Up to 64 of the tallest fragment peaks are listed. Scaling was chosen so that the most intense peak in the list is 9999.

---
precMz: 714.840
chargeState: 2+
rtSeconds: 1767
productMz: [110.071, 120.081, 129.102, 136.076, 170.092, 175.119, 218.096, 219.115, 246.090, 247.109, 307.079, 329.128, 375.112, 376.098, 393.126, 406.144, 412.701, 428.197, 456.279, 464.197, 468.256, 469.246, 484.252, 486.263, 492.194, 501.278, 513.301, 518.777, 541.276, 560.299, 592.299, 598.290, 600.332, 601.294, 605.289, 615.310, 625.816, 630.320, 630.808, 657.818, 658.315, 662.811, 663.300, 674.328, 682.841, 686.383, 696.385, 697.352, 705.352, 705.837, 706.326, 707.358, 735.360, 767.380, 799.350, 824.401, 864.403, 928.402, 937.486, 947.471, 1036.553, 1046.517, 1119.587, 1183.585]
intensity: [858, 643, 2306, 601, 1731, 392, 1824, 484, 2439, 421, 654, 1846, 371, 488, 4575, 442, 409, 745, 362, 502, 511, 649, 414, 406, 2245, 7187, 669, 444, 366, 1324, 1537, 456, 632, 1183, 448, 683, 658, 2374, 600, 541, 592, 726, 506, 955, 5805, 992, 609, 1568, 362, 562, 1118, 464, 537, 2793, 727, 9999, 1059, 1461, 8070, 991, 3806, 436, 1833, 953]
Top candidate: NMM[Oxidation]VLGHEPRQT
Est. probability: 99%
PTMs: oxidation on M3; Formula: C58H97N19O19S2; Calculated mass: 1427.6650 Da; Matched intensity: 77%; Bond coverage: 8 of 11; Species: Homo sapiens; Precursor neutral mass: 1427.665 Da
Ion assignments: 501.278 y4+, 630.320 y5+, 767.380 y6+, 824.401 y7+, 412.701 y7++, 937.486 y8+, 469.246 y8++, 1036.553 y9+, 518.777 y9++, 1183.585 y10+, 592.299 y10++, 657.818 y11++, 246.090 b2+, 393.126 b3+, 492.194 b4+, 928.402 b8+, 484.252 y4-NH3+, 1119.587 y10-CH4SO+, 560.299 y10-CH4SO++, 625.816 y11-CH4SO++, 329.128 b3-CH4SO+, 375.112 b3-H2O+, 376.098 b3-NH3+, 428.197 b4-CH4SO+, 735.360 b7-CH4SO+, 864.403 b8-CH4SO+, 218.096 a2+, 464.197 a4+, 682.841 p-CH4SO++, 705.837 p-H2O++, 706.326 p-NH3++, 219.115 int. M[Oxidation]V-CO, 247.109 int. M[Oxidation]V, 110.071 immonium H, 658.315 y11++ iso1

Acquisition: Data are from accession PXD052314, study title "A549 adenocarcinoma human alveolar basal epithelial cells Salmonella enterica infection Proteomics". Organisms in this study: Escherichia coli and Homo sapiens. The sample: strain: A549; material: cells. The experiment did not involve protease digestion of the sample. The mass spectrometer used was Orbitrap Exploris 480, with HCD as the fragmentation method.